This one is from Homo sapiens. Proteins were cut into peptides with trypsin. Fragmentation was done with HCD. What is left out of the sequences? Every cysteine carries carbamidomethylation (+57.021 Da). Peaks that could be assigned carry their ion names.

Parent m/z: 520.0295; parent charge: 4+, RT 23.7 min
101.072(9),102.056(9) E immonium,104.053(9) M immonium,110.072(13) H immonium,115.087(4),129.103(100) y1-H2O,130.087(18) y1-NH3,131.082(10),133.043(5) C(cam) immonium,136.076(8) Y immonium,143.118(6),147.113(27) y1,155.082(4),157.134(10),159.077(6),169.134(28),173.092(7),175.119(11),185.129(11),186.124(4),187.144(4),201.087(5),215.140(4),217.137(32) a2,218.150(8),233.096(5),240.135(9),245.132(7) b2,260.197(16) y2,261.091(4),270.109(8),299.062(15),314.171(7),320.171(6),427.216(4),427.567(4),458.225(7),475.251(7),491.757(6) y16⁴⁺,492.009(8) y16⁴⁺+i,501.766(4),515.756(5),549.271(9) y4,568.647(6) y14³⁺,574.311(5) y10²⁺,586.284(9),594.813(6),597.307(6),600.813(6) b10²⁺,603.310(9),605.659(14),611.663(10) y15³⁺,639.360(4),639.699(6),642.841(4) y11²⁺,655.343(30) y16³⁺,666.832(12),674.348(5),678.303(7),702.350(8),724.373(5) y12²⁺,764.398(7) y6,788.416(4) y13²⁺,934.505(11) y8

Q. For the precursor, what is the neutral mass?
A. That works out to 2076.089 Da: (m/z − 1.00728) × 4.

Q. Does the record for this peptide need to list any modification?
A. No.

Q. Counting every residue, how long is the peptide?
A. Its length is 17 residues.

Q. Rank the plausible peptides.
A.
- IMEKKYHNVGLSKCEIK (99%)